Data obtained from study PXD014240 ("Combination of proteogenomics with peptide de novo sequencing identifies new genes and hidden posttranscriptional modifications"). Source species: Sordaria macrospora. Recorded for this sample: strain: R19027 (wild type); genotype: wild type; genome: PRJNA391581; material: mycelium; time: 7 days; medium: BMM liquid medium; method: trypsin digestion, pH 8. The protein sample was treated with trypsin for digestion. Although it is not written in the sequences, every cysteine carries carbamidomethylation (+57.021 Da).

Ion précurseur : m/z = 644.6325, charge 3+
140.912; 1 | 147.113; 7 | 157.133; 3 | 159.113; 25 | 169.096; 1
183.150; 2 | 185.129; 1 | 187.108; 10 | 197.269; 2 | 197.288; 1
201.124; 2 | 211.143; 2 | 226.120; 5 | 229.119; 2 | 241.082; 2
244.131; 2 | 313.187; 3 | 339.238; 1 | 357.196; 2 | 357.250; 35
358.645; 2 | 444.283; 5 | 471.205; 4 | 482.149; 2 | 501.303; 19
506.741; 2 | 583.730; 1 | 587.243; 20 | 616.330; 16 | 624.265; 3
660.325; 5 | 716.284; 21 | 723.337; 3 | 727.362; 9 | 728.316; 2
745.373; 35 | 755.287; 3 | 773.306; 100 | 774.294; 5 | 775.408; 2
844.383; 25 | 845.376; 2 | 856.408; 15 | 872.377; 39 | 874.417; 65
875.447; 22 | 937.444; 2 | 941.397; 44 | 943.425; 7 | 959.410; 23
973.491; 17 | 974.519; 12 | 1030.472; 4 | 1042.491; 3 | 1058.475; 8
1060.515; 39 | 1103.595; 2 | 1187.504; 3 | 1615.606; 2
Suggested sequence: RAEDDEGVSVEEDGSPLK, 99%
Mods: none
Chemical formula: C78H126N22O35
Calculated monoisotopic mass: 1930.8756 Da
Precursor mass error: +0.0 ppm
Backbone bonds with an ion: 12 of 17
Protein: Alpha-mannosidase (SMACR_00353, A0A8S8ZHH8)
Location: 1000-1017
Organism: Sordaria macrospora
Residues whose order the peaks leave open: R1-D5, P16-L17
Fragment ions:
147.11 → y(1)+
357.25 → y(3)+
444.28 → y(4)+
501.30 → y(5)+
616.33 → y(6)+
745.37 → y(7)+
874.42 → y(8)+
973.49 → y(9)+
1060.52 → y(10)+
587.24 → b(5)+
716.28 → b(6)+
358.65 → b(6)++
773.31 → b(7)+
872.38 → b(8)+
959.41 → b(9)+
1058.48 → b(10)+
339.24 → y(3)-H2O+
727.36 → y(7)-H2O+
856.41 → y(8)-H2O+
941.40 → b(9)-H2O+
471.21 → b(9)-H2O++
844.38 → a(8)+
159.11 → int. VS-CO
169.10 → int. VS-H2O
183.15 → int. PL-CO
187.11 → int. VS
201.12 → int. VE-CO
211.14 → int. PL
226.12 → int. GVS-H2O
229.12 → int. VE
244.13 → int. GVS